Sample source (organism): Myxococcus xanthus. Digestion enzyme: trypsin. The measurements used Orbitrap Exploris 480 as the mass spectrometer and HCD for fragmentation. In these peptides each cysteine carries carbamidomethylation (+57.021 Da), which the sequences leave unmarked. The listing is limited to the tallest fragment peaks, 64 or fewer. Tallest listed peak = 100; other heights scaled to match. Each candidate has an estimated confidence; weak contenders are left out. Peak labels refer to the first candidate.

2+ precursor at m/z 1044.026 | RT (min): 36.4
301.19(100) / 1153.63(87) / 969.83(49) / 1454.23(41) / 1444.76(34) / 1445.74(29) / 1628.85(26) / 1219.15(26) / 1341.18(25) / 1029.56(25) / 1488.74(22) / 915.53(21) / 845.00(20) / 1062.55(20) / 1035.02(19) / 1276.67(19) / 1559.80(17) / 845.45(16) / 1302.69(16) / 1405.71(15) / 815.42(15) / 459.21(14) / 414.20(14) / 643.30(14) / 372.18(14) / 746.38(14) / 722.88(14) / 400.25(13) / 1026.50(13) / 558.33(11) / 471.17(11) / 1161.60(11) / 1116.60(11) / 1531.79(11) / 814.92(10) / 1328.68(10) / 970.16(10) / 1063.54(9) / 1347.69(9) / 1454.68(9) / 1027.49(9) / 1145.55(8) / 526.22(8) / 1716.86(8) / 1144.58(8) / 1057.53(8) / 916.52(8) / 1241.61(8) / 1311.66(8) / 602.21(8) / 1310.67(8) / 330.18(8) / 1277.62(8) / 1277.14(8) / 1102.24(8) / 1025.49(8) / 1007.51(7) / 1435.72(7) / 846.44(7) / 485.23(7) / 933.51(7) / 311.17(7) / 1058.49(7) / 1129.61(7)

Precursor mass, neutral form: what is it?
That works out to 2086.037 Da: (m/z − 1.00728) × 2.

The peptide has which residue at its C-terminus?
K, lysine.

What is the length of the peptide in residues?
19 amino acid residues.

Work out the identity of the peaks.
y3 301.19, b3 372.18, y4 400.25, b4 459.21, y6 558.33, b6 643.30, y13++ 722.88, y15++ 814.92, y15++ M+1 815.42, y9 933.51, b9 1025.49, parent-H2O++ 1035.02, y10 1062.55, y11-NH3 1144.58, y11 1161.60, y12 1347.69, y13 1444.76, y14 1531.79, y15 1628.85

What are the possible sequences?
LEESPSPWVEDFLGTVPGK (prob. 0.90)

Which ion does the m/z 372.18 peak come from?
m/z 372.18: b3, the first 3 residues (LEE), charge 1+.

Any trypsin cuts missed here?
Missed cleavages: none.

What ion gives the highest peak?
The annotation at m/z 301.19 is y3, which stands for the last 3 residues (PGK), charge 1+.

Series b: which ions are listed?
b3, b4, b6 and b9.